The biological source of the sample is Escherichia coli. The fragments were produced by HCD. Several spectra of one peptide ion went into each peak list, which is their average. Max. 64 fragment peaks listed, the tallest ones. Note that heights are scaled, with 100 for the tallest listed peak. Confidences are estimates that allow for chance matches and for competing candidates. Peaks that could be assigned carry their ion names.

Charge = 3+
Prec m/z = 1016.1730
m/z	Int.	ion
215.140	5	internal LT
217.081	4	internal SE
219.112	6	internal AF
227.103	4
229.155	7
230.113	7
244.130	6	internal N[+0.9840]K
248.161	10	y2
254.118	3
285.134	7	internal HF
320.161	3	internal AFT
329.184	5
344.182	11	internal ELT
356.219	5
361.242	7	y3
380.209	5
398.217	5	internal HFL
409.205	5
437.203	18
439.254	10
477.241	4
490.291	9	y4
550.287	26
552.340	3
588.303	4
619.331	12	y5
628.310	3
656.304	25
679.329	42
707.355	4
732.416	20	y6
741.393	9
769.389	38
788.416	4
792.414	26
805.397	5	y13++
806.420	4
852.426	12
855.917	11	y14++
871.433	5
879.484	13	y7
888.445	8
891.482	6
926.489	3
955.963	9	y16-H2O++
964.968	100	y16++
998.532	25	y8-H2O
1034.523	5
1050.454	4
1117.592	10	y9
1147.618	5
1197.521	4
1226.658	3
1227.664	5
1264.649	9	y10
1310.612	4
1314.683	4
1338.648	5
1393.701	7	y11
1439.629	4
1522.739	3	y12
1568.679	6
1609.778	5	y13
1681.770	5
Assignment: GKYVLAGEGN[+0.9840]KAFTSEEFTHFLEELTK (confident)
Modifications: deamidation on N10 | Chemical formula: C139H208N32O45 | Protein match: Enolase (eno, P0A6P9) | Residues: 256-282 | Species: Escherichia coli | Residues whose order the peaks leave open: G1-K11, A12-F13, T19-H20, T26-K27